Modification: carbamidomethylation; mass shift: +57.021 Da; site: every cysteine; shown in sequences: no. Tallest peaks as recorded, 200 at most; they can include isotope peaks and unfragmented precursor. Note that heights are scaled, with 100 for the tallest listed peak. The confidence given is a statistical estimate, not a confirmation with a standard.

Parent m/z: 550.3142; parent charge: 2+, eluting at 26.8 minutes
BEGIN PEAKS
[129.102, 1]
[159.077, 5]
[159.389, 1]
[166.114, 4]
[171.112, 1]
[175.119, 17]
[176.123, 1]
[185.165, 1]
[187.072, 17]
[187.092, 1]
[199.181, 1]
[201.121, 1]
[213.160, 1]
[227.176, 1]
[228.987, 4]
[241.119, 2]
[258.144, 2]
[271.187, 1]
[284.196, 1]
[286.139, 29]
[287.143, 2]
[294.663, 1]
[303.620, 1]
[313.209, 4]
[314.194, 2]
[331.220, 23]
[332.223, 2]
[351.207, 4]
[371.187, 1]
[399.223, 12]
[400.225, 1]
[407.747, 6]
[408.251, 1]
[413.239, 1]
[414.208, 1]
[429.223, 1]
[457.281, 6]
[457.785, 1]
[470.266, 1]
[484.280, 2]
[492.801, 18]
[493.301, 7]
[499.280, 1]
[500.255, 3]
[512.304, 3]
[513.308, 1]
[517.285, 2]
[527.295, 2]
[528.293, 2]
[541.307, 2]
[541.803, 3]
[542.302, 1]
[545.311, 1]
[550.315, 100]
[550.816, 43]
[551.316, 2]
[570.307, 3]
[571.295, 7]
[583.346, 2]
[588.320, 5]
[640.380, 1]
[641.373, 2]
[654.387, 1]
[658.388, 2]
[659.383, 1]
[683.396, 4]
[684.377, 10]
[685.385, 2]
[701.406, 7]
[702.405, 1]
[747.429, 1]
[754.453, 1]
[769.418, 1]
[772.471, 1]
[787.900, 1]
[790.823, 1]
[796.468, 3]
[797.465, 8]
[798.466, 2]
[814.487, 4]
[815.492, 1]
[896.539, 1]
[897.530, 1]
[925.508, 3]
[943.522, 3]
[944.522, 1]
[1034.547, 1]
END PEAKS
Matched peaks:
  175.119 y1
  331.220 y2
  517.285 y4
  588.320 y5
  294.663 y5++
  701.406 y6
  351.207 y6++
  814.487 y7
  407.747 y7++
  457.281 y8++
  492.801 y9++
  187.072 b2
  286.139 b3
  399.223 b4
  512.304 b5
  583.346 b6
  654.387 b7
  769.418 b8
  925.508 b9
  313.209 y2-H2O
  314.194 y2-NH3
  429.223 y3-NH3
  499.280 y4-H2O
  500.255 y4-NH3
  570.307 y5-H2O
  571.295 y5-NH3
  683.396 y6-H2O
  684.377 y6-NH3
  796.468 y7-H2O
  797.465 y7-NH3
  896.539 y8-NH3
  159.077 a2
  258.144 a3
  541.307 p-H2O++
  541.803 p-NH3++
  550.315 p++
  171.112 internal AV
  185.165 internal VI-CO
  199.181 internal IL-CO
  213.160 internal VI
  227.176 internal IL
  284.196 internal AVI
  414.208 internal AADR
  176.123 y1 isotope
  287.143 b3 isotope
  332.223 y2 isotope
  400.225 b4 isotope
  408.251 y7++ isotope
  457.785 y8++ isotope
  493.301 y9++ isotope
  513.308 b5 isotope
  542.302 p-NH3++ isotope
  550.816 p++ isotope
  551.316 p++ 2nd isotope
  685.385 y6-NH3 isotope
  702.405 y6 isotope
  798.466 y7-NH3 isotope
  815.492 y7 isotope
Proposed peptides: {"DAVILAADRR": "high"}
Monoisotopic mass: 1098.6146 Da
Precursor mass error: -0.6 ppm
Explained intensity: 91%
Bond coverage: 9 of 9
Residues whose order the peaks leave open: none

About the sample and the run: Recorded for this sample: organism: Metallosphaera javensis and Candidatus Micrarchaeota ARM-1; material: whole cells; treatment: co-culture with symbiont ARM-1. Enzyme: trypsin. The mass spectrometer used was Orbitrap Exploris 480, with HCD as the fragmentation method.